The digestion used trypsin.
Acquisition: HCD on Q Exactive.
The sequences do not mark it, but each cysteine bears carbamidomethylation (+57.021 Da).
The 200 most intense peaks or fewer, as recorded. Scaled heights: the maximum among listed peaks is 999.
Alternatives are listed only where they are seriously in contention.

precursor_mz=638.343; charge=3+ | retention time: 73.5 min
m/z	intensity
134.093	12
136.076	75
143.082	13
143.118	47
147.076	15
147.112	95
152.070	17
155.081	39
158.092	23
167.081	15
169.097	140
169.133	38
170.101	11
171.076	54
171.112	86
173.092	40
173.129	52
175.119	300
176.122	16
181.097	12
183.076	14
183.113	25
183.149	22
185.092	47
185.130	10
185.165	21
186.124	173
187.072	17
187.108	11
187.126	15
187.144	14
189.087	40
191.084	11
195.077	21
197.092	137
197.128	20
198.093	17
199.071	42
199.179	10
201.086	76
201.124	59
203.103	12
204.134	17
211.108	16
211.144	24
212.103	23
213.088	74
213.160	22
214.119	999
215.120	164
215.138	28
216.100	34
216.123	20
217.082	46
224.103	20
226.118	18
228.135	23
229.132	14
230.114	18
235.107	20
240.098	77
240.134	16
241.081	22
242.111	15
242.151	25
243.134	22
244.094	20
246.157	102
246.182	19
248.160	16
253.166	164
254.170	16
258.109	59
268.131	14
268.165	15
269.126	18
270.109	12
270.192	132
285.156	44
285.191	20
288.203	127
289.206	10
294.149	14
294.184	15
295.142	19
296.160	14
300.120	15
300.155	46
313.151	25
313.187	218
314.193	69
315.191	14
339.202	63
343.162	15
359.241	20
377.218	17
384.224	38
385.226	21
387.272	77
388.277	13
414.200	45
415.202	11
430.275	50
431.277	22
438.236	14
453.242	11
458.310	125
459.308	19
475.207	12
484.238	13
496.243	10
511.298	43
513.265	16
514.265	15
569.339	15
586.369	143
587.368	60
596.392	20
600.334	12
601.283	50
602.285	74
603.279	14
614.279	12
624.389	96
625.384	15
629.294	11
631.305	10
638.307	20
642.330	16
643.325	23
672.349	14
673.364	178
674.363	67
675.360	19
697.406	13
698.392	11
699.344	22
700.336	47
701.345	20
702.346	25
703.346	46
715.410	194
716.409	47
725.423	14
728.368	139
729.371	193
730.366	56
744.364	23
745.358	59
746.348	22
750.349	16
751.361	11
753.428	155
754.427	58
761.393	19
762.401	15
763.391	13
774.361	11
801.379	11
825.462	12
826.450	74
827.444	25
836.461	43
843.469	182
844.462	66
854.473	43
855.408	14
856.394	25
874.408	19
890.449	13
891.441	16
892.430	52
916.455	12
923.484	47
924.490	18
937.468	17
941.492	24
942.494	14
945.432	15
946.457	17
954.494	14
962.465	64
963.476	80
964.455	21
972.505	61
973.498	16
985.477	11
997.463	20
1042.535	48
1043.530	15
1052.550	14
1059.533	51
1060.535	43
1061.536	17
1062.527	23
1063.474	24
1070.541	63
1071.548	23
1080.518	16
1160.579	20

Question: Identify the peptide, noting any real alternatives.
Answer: LRPGSIETSEQEQAVLR (0.99)

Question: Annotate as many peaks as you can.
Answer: 158.092 = y1-NH3, 175.119 = y1, 176.122 = y1 isotope, 224.103 = PGS-H2O internal, 242.111 = PGS internal, 253.166 = b2-NH3, 254.170 = b2-NH3 isotope, 270.192 = b2, 288.203 = y2, 289.206 = y2 isotope, 377.218 = b7++, 387.272 = y3, 388.277 = y3 isotope, 458.310 = y4, 484.238 = PGSIE internal, 511.298 = b5, 569.339 = y5-NH3, 586.369 = y5, 587.368 = y5 isotope, 596.392 = a6, 624.389 = b6, 697.406 = y6-H2O, 698.392 = y6-NH3, 715.410 = y6, 716.409 = y6 isotope, 728.368 = b13++, 753.428 = b7, 754.427 = b7 isotope, 825.462 = y7-H2O, 826.450 = y7-NH3, 836.461 = b8-H2O, 843.469 = y7, 854.473 = b8, 923.484 = b9-H2O, 924.490 = b9-H2O isotope, 941.492 = b9, 942.494 = b9 isotope, 954.494 = y8-H2O, 972.505 = y8, 1042.535 = y9-NH3, 1043.530 = y9-NH3 isotope, 1052.550 = b10-H2O, 1059.533 = y9, 1060.535 = y9 isotope, 1061.536 = y9 2nd isotope, 1070.541 = b10, 1071.548 = b10 isotope, 1160.579 = y10